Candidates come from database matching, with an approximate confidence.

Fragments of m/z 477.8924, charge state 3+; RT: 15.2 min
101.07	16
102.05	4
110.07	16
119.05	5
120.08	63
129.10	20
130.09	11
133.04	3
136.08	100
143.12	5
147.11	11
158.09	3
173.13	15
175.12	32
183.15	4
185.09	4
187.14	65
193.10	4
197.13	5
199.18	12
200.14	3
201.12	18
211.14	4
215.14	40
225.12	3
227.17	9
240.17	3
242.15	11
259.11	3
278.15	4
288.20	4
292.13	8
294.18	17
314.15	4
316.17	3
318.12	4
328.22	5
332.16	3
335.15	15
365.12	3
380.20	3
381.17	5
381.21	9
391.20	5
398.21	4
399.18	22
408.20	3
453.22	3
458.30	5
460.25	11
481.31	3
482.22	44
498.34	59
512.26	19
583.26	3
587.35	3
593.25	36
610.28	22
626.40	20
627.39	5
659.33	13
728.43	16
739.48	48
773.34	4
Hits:
1. NFHIFYQFC(+57.02)R	firm
Precursor mass error: -0.0 ppm
Bond coverage: 7 of 9
Protein match: Myosin IC heavy chain (myoC, P42522)
Protein positions: 210-219
Neutral mass: 1430.655 Da
Ion assignments:
immonium Q: 101.07
immonium H: 110.07
immonium F: 120.08
immonium C(cam): 133.04
immonium Y: 136.08
y1-17: 158.09
y1: 175.12
int(YQ): 292.13
y2-17: 318.12
y2: 335.15
b3-18: 381.17
int(FHI): 398.21
b3: 399.18
y3: 482.22
b4: 512.26
y4-17: 593.25
y4: 610.28
b5: 659.33
y5: 773.34

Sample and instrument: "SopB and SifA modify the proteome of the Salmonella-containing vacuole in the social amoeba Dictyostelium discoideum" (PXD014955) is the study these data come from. The study covers Dictyostelium discoideum and Salmonella enterica subsp. enterica serovar Typhimurium str. 14028S. The sample: fraction: gel slice 3. The peptides result from digestion with trypsin. Which instrument and fragmentation? Q Exactive and HCD.